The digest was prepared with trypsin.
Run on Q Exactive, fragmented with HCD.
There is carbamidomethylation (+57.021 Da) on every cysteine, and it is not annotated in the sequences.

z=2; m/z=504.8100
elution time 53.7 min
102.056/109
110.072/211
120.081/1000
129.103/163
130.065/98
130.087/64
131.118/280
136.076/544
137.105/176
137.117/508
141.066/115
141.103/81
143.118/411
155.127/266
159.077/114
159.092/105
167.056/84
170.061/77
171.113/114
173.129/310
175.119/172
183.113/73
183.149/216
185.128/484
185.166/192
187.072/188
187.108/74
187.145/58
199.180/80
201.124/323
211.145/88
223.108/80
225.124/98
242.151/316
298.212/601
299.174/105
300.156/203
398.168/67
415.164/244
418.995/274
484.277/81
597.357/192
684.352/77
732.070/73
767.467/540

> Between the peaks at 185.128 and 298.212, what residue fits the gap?
The difference is 113.084, which corresponds to leucine or isoleucine (L/I), residue mass 113.084.

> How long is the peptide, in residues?
9 amino acid residues.

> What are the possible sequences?
LQGILADLR(+10.01) - secure, 99%

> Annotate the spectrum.
185.13 is y1, 225.12 is b2-NH3, 242.15 is b2, 298.21 is y2, 299.17 is b3, 300.16 is int(LAD), 484.28 is y4, 597.36 is y5, 767.47 is y7

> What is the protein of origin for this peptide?
Striatin-4 (STRN4, Q9NRL3, Homo sapiens), residues 353 to 361.

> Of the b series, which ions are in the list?
b2 and b3.

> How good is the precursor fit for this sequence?
The calculated m/z comes out at 504.8074, for an error of +5.1 ppm.

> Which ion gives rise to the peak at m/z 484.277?
m/z 484.277 is identified as y4, representing the last 4 residues (ADLR), charge 1+.